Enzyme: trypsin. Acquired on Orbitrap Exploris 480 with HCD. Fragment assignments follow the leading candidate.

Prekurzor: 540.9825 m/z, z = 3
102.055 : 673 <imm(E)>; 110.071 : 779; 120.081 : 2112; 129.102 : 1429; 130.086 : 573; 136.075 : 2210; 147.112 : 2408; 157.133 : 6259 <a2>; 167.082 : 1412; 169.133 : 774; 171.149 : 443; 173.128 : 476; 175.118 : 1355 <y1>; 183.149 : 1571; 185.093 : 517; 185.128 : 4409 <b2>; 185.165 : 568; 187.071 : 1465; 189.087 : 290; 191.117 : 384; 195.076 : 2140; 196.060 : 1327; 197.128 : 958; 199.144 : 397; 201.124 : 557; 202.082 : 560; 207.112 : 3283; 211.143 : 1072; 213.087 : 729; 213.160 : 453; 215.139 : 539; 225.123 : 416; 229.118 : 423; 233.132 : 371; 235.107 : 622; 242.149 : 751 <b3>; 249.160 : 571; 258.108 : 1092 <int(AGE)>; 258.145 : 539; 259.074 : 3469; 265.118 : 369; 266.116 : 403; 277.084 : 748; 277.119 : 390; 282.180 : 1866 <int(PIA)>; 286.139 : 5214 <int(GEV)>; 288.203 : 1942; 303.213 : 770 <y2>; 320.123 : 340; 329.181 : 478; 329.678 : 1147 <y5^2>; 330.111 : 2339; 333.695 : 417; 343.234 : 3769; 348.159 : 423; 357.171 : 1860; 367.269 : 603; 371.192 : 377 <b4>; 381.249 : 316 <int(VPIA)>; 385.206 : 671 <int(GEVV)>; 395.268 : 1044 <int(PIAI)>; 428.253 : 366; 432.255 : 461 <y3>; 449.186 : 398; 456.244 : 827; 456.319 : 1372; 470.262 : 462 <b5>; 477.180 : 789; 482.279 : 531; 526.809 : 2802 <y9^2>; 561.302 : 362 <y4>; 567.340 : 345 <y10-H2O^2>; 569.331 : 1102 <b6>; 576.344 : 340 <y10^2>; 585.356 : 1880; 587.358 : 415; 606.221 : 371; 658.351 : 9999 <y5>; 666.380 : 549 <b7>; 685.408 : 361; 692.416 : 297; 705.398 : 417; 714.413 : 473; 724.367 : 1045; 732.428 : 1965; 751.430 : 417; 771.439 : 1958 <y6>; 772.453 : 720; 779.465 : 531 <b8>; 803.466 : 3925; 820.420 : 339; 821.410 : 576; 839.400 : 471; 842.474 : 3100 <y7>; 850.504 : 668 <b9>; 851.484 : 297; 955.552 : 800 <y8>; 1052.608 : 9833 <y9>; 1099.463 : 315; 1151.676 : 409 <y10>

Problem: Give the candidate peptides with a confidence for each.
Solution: LAGEVVPIAIPEEKR
Assignment confidence: 99%
Close rivals: none found
Probably co-isolated: EM[Oxidation]AFELPVK/2 at m/z 540.28, with 147.112 -> y1; 277.084 -> b2; 343.234 -> y3; 456.319 -> y4; 585.356 -> y5; 732.428 -> y6; 803.466 -> y7